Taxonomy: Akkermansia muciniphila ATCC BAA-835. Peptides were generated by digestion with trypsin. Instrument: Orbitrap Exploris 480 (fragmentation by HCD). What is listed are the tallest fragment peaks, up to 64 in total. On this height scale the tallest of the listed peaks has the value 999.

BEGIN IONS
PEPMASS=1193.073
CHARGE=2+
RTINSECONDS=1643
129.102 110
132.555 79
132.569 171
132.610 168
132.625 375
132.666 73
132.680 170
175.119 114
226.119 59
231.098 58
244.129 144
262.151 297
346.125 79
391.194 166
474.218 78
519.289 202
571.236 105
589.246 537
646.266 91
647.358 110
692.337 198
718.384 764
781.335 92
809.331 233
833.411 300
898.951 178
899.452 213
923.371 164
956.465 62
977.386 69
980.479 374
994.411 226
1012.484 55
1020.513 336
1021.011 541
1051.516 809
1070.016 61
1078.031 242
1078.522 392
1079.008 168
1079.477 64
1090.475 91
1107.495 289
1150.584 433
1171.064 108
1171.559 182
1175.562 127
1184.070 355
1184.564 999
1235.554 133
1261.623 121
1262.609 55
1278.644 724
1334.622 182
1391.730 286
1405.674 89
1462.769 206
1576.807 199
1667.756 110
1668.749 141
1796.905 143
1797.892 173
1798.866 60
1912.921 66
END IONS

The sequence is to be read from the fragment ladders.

The precursor's neutral mass is 2384.131 Da, given m/z 1193.073 and charge 2+.

From a start of water plus a proton (19.018), the y ions read from the C-terminal end:
y1 175.119: +156.101 = R
y2 262.151: +87.032 = S
y3 391.194: +129.043 = E
y4 519.289: +128.095 = K
y6 718.384: +199.095 = perhaps A + Q (order unknown)
y7 833.411: +115.027 = D
y8 980.479: +147.068 = F
y9 1051.516: +71.037 = A
y10 1150.584: +99.068 = V
y11 1278.644: +128.060 = Q
y12 1391.730: +113.086 = L/I
y13 1462.769: +71.039 = A
y14 1576.807: +114.038 = N
y16 1796.905: +220.098 = perhaps G + Y (order unknown)
Step from the last y ion to MH+: 588.23 = a stretch of undetermined residues

b series from the N-terminal end, starting value H+ (1.007):
b2 231.098: +230.091 = perhaps E + T, or M + V (order unknown)
b3 346.125: +115.027 = D
b4 474.218: +128.093 = K
b5 589.246: +115.028 = D
b6 646.266: +57.020 = G
b7 809.331: +163.065 = Y
b8 923.371: +114.040 = N
b9 994.411: +71.040 = A
b10 1107.495: +113.084 = L/I
b11 1235.554: +128.059 = Q
b12 1334.622: +99.068 = V
b(n) 1667.756: +333.134 = perhaps F + W, or M(+15.99) + W (order unknown)

These steps get as far as {230.091}DKDGYNALQVAFD{199.095}KESR, leaving the gaps open. Mass does not tell L from I, so L stands for either.

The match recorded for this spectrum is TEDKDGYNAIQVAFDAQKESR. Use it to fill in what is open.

230.091 Da is TE, whose residues add up to 230.090.
199.095 Da is AQ, whose residues add up to 199.096.
The whole peptide comes to 2384.124 Da, against 2384.131 measured.

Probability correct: 99%
Fragment ions: [(175.12, "y1 +R"), (262.15, "y2 +S"), (391.19, "y3 +E"), (519.29, "y4 +K"), (718.38, "y6 +AQ"), (833.41, "y7 +D"), (980.48, "y8 +F"), (1051.52, "y9 +A"), (1150.58, "y10 +V"), (1278.64, "y11 +Q"), (1391.73, "y12 +I"), (1462.77, "y13 +A"), (1576.81, "y14 +N"), (1796.91, "y16 +GY"), (898.95, "y16^2"), (956.47, "y17^2 +D"), (1020.51, "y18^2 +K"), (1078.03, "y19^2 +D"), (231.10, "b2 +TE"), (346.13, "b3 +D"), (474.22, "b4 +K"), (589.25, "b5 +D"), (646.27, "b6 +G"), (809.33, "b7 +Y"), (923.37, "b8 +N"), (994.41, "b9 +A"), (1107.50, "b10 +I"), (1235.55, "b11 +Q"), (1334.62, "b12 +V"), (1667.76, "b15 +AFD"), (1261.62, "y11-NH3"), (571.24, "b5-H2O"), (977.39, "b9-NH3"), (1090.48, "b10-NH3"), (781.34, "a7"), (1184.07, "precursor-H2O^2"), (1184.56, "precursor-NH3^2"), (244.13, "int DK"), (899.45, "y16^2 isotope"), (1021.01, "y18^2 isotope"), (1668.75, "b15 isotope")]